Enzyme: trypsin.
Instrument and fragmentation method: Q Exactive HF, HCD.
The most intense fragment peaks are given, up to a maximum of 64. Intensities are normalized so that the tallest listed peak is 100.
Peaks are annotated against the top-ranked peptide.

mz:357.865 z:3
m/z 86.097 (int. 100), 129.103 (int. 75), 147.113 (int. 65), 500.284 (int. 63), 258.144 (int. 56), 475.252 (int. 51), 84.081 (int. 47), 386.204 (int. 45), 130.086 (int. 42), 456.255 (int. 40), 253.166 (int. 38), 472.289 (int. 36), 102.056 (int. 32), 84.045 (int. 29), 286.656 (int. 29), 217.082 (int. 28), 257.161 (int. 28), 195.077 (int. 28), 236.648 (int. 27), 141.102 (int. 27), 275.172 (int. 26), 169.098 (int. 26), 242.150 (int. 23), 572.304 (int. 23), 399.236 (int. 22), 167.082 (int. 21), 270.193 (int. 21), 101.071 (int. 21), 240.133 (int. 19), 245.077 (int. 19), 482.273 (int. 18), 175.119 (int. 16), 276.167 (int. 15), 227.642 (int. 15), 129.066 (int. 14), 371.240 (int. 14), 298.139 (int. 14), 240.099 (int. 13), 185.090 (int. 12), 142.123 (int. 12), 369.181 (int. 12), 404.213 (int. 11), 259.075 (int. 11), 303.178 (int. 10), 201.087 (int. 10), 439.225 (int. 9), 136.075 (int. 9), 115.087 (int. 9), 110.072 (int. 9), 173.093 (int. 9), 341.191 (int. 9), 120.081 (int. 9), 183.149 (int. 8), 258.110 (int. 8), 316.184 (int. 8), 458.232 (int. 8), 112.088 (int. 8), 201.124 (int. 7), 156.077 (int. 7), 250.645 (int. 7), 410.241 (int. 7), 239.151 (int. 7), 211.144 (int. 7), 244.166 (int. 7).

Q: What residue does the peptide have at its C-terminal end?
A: Lysine (K).

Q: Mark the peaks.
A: 84.05 = imm E-H2O | 84.08 = imm K-NH3 | 86.10 = imm L/I | 101.07 = imm Q | 102.06 = imm E | 112.09 = imm R-NH3 | 129.10 = y1-H2O | 130.09 = y1-NH3 | 141.10 = int PA-CO | 147.11 = y1 | 169.10 = int PA | 173.09 = int AE-CO | 201.09 = int AE | 240.10 = int EQ-H2O | 250.65 = b4++ | 253.17 = b2-NH3 | 257.16 = y2-H2O | 258.11 = int EQ | 258.14 = y2-NH3 | 270.19 = b2 | 275.17 = y2 | 286.66 = y5++ | 298.14 = int PAE | 371.24 = a3 | 386.20 = y3-H2O | 399.24 = b3 | 404.21 = y3 | 472.29 = a4 | 475.25 = y4 | 482.27 = b4-H2O | 500.28 = b4 | 572.30 = y5

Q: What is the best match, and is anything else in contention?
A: LRETPAEQK
Probability: 99%

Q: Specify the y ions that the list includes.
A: y1, y2, y3, y4 and y5.